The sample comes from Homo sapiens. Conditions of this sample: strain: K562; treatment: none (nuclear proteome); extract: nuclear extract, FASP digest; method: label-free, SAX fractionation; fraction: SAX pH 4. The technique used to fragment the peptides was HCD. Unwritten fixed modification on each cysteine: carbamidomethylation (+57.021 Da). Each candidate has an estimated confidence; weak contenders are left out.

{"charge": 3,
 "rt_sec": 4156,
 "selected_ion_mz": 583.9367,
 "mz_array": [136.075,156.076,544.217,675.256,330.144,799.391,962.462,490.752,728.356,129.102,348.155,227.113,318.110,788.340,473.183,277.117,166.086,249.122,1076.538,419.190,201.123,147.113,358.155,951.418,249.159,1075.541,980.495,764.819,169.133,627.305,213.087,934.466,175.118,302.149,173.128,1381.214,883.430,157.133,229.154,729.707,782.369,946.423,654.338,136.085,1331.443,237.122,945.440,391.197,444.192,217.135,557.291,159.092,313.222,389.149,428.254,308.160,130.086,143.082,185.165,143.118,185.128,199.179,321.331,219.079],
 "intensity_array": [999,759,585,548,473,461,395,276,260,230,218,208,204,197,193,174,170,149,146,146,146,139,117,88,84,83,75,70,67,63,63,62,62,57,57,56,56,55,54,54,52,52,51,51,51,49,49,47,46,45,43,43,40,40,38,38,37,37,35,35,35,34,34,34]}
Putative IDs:
  KIADENGAYLMADMAH: secure
PTMs: none; Explained intensity: 59%; Source protein: Serine hydroxymethyltransferase, cytosolic (SHMT1, P34896); Protein positions: 216-231; Taxon: Homo sapiens; Observed mass: 1748.788 Da; Order not fixed by the main ion series: K1-A3, N6-G7
Fragment matches:
m/z 136.08: imm Y
m/z 156.08: y1
m/z 157.13: IA-CO internal
m/z 185.13: IA internal
m/z 227.11: y2
m/z 313.22: b3
m/z 318.11: MAD internal
m/z 358.16: y3
m/z 389.15: ADMA internal
m/z 391.20: b8-H2O++
m/z 428.25: b4
m/z 473.18: y4
m/z 544.22: y5
m/z 557.29: b5
m/z 675.26: y6
m/z 728.36: b7
m/z 782.37: b8-NH3
m/z 788.34: y7
m/z 799.39: b8
m/z 934.47: a9
m/z 945.44: b9-NH3
m/z 962.46: b9
m/z 1075.54: b10